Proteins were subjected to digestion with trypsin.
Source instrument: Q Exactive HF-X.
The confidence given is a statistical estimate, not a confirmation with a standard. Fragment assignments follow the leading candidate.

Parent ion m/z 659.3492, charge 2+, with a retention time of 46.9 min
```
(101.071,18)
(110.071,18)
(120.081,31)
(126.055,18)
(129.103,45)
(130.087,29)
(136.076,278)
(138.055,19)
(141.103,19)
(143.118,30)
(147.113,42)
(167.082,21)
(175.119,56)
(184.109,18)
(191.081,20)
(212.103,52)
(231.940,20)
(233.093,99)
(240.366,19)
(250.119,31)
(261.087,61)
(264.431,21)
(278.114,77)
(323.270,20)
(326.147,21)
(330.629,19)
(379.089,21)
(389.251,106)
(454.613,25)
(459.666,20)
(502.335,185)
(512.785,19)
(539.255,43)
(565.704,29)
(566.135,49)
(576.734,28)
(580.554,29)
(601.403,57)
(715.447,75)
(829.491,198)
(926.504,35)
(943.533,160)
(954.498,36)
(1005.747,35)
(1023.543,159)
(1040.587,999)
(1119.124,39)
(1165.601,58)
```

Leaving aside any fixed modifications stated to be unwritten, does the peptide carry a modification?
No modification to report.

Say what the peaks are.
175.119 y1 +R | 389.251 y3 +TI | 502.335 y4 +L | 601.403 y5 +V | 715.447 y6 +N | 829.491 y7 +N | 943.533 y8 +N | 1040.587 y9 +P | 278.114 b2 +YN | 926.504 y8-17 | 261.087 b2-17 | 250.119 a2 | 184.109 internal-NP-28 | 212.103 internal-NP | 326.147 internal-NPN | 539.255 internal-PNNNV | 136.076 immonium Y

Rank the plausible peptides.
YNPNNNVLTIR
Match probability: 99%

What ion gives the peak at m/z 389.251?
The ion y3 accounts for m/z 389.251: the last 3 residues (TIR), charge 1+.